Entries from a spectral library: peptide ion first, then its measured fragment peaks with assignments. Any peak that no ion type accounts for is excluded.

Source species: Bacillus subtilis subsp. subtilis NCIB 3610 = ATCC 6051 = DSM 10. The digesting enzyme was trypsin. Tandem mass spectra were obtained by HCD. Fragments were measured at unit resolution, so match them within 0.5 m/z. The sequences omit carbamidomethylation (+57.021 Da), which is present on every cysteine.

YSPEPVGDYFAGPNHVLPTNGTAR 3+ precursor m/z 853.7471
223.13[194] (a2)
246.08[46] (y2)
251.13[98] (b2)
404.20[52] (y4)
477.15[52] (b4)
667.44[194] (y13 2+)
703.05[107] (y14 2+)
716.27[650] (y7)
717.32[238] (y7 13C)
776.37[48] (y15 2+)
829.32[454] (y8)
830.37[198] (y8 13C)
858.31[277] (y16 2+)
915.41[48] (y17 2+)
928.47[174] (y9)
929.48[70] (y9 13C)
944.41[514] (y18 2+)
993.95[187] (y19 2+)
1042.51[999] (y20 2+)
1065.49[68] (y10)
1066.55[55] (y10 13C)
1155.43[122] (b10)
1156.42[60] (b10 13C)
P(correct): 0.99

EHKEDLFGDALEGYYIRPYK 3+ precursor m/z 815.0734
249.09[577] (b2-H2O)
267.06[630] (b2)
320.17[224] (b5 2+)
377.15[153] (b3-H2O or b6 2+)
407.25[379] (y3)
536.31[237] (b9 2+)
572.19[301] (b10 2+)
676.36[460] (y5)
677.36[149] (y5 13C)
809.35[353] (prec-H2O 3+)
839.35[576] (y6)
956.47[478] (b8)
957.62[349] (b8 13C)
1002.43[195] (y7)
1054.46[199] (b9-NH3)
1059.51[999] (y8)
1089.26[430] (y18 2+)
1188.54[645] (y9)
P(correct): 0.99